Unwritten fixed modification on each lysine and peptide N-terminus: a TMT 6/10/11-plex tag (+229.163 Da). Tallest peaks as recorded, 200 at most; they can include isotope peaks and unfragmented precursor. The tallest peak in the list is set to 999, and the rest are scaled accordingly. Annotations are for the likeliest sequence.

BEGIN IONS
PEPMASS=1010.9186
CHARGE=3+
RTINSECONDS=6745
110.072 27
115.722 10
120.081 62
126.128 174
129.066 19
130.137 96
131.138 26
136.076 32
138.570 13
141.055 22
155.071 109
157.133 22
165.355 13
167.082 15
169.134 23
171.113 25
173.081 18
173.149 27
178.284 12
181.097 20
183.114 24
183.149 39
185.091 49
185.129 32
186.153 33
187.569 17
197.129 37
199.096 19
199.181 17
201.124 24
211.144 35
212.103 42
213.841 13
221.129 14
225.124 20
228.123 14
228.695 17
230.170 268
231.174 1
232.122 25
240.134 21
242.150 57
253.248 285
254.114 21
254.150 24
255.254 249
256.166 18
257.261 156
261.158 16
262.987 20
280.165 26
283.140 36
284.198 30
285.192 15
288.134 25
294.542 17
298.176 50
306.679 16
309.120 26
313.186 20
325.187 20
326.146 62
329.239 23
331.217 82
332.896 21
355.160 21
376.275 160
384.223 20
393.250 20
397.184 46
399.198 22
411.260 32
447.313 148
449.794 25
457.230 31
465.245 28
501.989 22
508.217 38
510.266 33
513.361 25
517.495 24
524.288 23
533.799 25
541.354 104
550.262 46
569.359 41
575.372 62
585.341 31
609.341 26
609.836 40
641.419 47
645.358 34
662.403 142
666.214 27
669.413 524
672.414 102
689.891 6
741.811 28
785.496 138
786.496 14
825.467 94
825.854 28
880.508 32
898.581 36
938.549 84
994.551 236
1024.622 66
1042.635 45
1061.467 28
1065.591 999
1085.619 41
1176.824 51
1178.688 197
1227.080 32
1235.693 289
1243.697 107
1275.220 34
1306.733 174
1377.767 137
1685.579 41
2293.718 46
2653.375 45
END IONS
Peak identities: y1 376.275 | y2 447.313 | y3 575.372 | y4 662.403 | y5 825.467 | y6 938.549 | y7 1085.619 | y9 1243.697 | b1 331.217 | b3 541.354 | b4 669.413 | b6 880.508 | b7 994.551 | b8 1065.591 | b10 1235.693 | b11 1306.733 | b12 1377.767 | a3 513.361 | a4 641.419 | int. GA 129.066 | int. AL-CO 157.133 | int. LG 171.113 | int. PI-CO 183.149 | int. AL 185.129 | int. PI 211.144 | int. PN 212.103 | int. IQ 242.150 | int. AAI 256.166 | int. FL 261.158 | int. ILG 284.198 | int. ALGA 313.186 | int. PNN 326.146 | int. PNNA 397.184 | int. PNNAL 510.266 | imm. F 120.081 | imm. Y 136.076 | whole tag 230.170 | tag reporter 126.128 | tag reporter 130.137 | tag reporter 131.138 | whole tag+i 231.174
Candidate: TPIQPNNALGAAIAILGTFLYSQAK - very high
Modified residues: only the fixed ones | Elemental formula: C134[13C]8H230N32[15N]2O38 | Calculated mass: 3029.7319 Da | Backbone bonds with an ion: 17 of 24 | Precursor neutral mass: 3029.734 Da | Order not fixed by the main ion series: P2-I3, P5-N6, L9-G10, I13-L16, G17-T18

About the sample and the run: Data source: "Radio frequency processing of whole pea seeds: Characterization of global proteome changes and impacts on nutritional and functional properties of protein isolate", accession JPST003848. The sample analysed here came from Lathyrus oleraceus subsp. oleraceus. enzyme=trypsin. Run on Q Exactive.